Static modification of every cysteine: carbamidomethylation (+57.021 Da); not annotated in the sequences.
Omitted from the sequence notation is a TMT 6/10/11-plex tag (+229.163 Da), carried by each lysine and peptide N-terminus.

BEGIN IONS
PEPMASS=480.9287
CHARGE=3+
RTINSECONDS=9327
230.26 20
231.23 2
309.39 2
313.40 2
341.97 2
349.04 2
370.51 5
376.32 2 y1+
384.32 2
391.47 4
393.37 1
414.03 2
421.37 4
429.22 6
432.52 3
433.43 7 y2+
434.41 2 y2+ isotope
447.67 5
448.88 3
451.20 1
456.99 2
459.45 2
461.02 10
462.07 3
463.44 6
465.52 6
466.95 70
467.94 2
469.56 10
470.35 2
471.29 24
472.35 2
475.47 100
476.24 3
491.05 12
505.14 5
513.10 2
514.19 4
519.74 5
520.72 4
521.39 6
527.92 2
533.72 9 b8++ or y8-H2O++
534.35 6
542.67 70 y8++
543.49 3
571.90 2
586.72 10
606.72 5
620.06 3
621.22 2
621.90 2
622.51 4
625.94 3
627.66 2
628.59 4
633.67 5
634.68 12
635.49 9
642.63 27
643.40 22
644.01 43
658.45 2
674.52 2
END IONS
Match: QVEYGDSGK
Estimated confidence: high
Formula: C57[13C]8H103N13[15N]2O21
Mass error: -1.3 ppm
Share of listed intensity explained: 15%
Bond coverage: 3 of 8
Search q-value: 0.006
Source protein: Chloride channel accessory 4B (Clca4b, Q3UW98)
Organism: Mus musculus
Stretches of unproven order: V2-S7

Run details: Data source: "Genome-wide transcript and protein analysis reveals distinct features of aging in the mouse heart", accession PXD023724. Sample from Mus musculus. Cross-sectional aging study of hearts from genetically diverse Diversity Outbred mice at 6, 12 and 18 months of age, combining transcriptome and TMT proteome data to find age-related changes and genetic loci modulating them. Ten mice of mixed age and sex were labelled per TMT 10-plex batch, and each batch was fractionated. Whole hearts lysed in SDS buffer, reduced/alkylated, methanol/chloroform precipitated, Lys-C/trypsin digested, TMT 10-plex labelled, basic reversed-phase fractionated into 24 fractions, LC-MS/MS on Orbitrap Fusion. Recorded for this sample: strain: Diversity Outbred; material: heart; mixed in run: 10 mice of ages 6, 12 and 18 months, both sexes. The proteins had been digested by trypsin. Fragment spectra were generated by CID and measured on Orbitrap Fusion. Fragment tolerance: 0.5 m/z.